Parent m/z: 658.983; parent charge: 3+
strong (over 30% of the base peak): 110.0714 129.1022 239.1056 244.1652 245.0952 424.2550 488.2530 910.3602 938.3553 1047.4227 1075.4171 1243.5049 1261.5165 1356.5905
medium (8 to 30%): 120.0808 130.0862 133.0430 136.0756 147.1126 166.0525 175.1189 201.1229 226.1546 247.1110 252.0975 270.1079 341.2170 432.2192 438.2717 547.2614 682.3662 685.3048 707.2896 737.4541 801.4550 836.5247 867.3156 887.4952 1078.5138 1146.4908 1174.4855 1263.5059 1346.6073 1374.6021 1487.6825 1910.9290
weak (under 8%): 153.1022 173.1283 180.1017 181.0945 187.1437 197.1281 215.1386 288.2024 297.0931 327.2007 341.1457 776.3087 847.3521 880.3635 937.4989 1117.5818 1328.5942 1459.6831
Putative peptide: RENFC[Carbamidomethyl]C[Carbamidomethyl]AHVSLIPM[Oxidation]PK, almost certain
Modified residues: carbamidomethylation on C5, carbamidomethylation on C6 and oxidation on M14; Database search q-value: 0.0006; Protein: CTP synthase (LOC118268321, A0A9R0D3D2); Location: 175-190; Organism: Spodoptera frugiperda; Precursor neutral mass: 1973.927 Da
Explained peaks:
| m/z | ion |
|---|---|
| 147.1126 | y(1) |
| 244.1652 | y(2) |
| 488.2530 | y(4) |
| 801.4550 | y(7) |
| 547.2614 | b(4) |
| 707.2896 | b(5) |
| 867.3156 | b(6) |
| 938.3553 | b(7) |
| 1075.4171 | b(8) |
| 1174.4855 | b(9) |
| 1261.5165 | b(10) |
| 1374.6021 | b(11) |
| 1487.6825 | b(12) |
| 129.1022 | y(1)-H2O |
| 130.0862 | y(1)-NH3 |
| 226.1546 | y(2)-H2O |
| 327.2007 | y(3)-CH4SO |
| 424.2550 | y(4)-CH4SO |
| 737.4541 | y(7)-CH4SO |
| 836.5247 | y(8)-CH4SO |
| 1243.5049 | b(10)-H2O |
| 1356.5905 | b(11)-H2O |
| 910.3602 | a(7) |
| 1047.4227 | a(8) |
| 1146.4908 | a(9) |
| 1346.6073 | a(11) |
| 1459.6831 | a(12) |
| 173.1283 | internal-SL-CO |
| 201.1229 | internal-SL |
| 245.0952 | internal-PM[Oxidation] |
| 110.0714 | immonium H |
| 120.0808 | immonium F |
| 133.0430 | immonium C(cam) |

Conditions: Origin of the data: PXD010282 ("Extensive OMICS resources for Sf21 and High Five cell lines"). Species listed for the study: Spodoptera frugiperda and Trichoplusia ni. Experimental condition: strain: Sf21; material: cells; extract: tryptic peptides, high pH reversed-phase prefractionated; method: MaxQuant Andromeda peak list, HCD FTMS. Protease used: trypsin. The peak lists were processed by MaxQuant, which moves fragments of known charge to their 1+ m/z.